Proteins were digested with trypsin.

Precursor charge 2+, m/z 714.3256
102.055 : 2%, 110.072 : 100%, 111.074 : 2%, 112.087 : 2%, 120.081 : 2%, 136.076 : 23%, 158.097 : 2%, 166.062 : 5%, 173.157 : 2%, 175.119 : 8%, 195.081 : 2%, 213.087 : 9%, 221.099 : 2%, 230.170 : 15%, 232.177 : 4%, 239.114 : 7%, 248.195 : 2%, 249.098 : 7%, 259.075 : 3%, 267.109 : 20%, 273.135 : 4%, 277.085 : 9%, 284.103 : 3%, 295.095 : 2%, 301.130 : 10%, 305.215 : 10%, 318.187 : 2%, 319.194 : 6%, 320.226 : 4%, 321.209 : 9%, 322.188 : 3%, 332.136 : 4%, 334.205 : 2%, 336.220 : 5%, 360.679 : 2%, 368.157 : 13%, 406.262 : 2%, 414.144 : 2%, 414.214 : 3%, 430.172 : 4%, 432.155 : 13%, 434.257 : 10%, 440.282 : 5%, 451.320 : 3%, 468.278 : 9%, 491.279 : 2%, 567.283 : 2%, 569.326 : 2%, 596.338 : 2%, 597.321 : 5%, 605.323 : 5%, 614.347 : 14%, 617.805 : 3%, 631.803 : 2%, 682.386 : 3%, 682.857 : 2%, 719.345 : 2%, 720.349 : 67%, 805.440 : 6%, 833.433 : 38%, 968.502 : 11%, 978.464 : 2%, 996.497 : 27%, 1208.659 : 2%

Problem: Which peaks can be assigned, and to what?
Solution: 295.095 y(2) +EM[+15.9949], 432.155 y(3) +H, 434.257 b(1) +[+304.2071]-E, 491.279 b(2) +G, 605.323 b(3) +N, 720.349 b(4) +D, 833.433 b(5) +L, 996.497 b(6) +Y, 567.283 b(7)^2 +H, 631.803 b(8)^2 +E, 277.085 y(2)-H2O, 368.157 y(3)-CH4SO, 414.144 y(3)-H2O, 406.262 a(1), 805.440 a(5), 968.502 a(6), 239.114 int HE-CO, 249.098 int HE-H2O, 267.109 int HE, 273.135 int YH-CO, 301.130 int YH, 414.214 int LYH, 430.172 int YHE, 102.055 E immonium, 110.072 H immonium, 136.076 Y immonium, 305.215 intact tag, 111.074 H immonium M+1

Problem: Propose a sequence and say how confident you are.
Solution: [+304.2071]-EGNDLYHEM[+15.9949] (99%)

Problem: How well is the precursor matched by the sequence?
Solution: Compared with the calculated m/z (714.3252), the error amounts to +0.5 ppm.

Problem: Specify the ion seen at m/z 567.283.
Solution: At m/z 567.283: b(7)^2, corresponding to the first 7 residues (EGNDLYH), charge 2+.

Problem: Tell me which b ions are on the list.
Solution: b1, b2, b3, b4, b5, b6, b7 and b8.